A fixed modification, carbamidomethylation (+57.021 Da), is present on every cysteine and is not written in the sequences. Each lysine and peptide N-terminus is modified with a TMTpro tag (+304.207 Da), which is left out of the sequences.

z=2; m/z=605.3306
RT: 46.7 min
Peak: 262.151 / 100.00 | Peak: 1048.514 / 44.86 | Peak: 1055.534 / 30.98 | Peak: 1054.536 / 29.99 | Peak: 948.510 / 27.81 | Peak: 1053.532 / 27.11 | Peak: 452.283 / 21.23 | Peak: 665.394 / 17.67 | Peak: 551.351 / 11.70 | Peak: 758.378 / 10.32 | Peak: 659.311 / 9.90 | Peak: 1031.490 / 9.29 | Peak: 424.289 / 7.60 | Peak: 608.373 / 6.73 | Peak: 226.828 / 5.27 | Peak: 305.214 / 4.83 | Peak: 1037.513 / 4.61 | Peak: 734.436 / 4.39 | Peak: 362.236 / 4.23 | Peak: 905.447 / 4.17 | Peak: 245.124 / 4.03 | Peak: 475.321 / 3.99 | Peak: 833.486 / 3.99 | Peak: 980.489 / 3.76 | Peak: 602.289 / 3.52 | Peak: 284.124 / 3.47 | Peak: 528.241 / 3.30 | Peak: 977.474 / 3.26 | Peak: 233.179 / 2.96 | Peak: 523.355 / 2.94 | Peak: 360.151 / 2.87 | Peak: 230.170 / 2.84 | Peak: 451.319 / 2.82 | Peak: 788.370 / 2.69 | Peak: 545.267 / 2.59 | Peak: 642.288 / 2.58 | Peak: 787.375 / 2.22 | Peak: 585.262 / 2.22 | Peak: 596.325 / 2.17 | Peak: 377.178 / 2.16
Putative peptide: FVGGPADSR (prob. 0.99)
Modifications: only the fixed ones
Elemental formula: C47[13C]7H85N13[15N]2O16
Calculated monoisotopic mass: 1208.6474 Da
Explained intensity: 57%
Bonds covered: 6 of 8
Protein match: Adventurous gliding motility protein T (aglT, Q6MPL6)
Position in protein: 258-266
Observed mass: 1208.647 Da
Fragment assignments:
m/z 262.151: y2
m/z 377.178: y3
m/z 545.267: y5
m/z 602.289: y6
m/z 659.311: y7
m/z 758.378: y8
m/z 452.283: b1
m/z 551.351: b2
m/z 608.373: b3
m/z 665.394: b4
m/z 833.486: b6
m/z 948.510: b7
m/z 245.124: y2-NH3
m/z 360.151: y3-NH3
m/z 528.241: y5-NH3
m/z 585.262: y6-NH3
m/z 642.288: y7-NH3
m/z 424.289: a1
m/z 523.355: a2
m/z 596.325: p-H2O++
m/z 284.124: int PAD
m/z 305.214: whole tag

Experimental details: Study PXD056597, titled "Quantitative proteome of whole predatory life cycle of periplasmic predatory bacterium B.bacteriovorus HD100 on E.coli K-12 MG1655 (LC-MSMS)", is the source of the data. Source species: Bdellovibrio bacteriovorus HD100. Sample conditions: strain: HD100 and K-12 MG1655; material: cell pellet; genotype: wild type; medium: Ca/HEPES buffer. Proteins were cut into peptides with trypsin. Measured on Orbitrap Fusion Lumos.